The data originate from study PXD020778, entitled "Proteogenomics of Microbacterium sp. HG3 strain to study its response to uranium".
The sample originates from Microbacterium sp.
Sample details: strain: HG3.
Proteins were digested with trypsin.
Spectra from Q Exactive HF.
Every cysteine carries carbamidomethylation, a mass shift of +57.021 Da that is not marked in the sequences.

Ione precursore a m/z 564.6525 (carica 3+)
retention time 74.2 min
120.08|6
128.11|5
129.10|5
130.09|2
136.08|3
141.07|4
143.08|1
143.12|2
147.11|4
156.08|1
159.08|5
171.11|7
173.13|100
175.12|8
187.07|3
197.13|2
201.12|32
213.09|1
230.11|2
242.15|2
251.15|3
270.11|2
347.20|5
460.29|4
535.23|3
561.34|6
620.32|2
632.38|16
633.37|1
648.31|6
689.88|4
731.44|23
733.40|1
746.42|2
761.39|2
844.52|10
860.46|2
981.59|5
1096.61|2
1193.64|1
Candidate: SILGAGPDHLVATITAR, 99%
PTMs: none; Formula: C74H126N22O23; Calculated monoisotopic mass: 1690.9366 Da; Share of listed intensity explained: 79%; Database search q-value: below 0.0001; Observed mass: 1690.936 Da
Labelled peaks: 175.12 y(1), 347.20 y(3), 460.29 y(4), 561.34 y(5), 632.38 y(6), 731.44 y(7), 844.52 y(8), 981.59 y(9), 1096.61 y(10), 689.88 y(14)++, 746.42 y(15)++, 201.12 b(2), 173.13 a(2), 143.12 int. LG-CO, 171.11 int. LG, 213.09 int. PD, 242.15 int. LGA, 251.15 int. HL, 270.11 int. GPD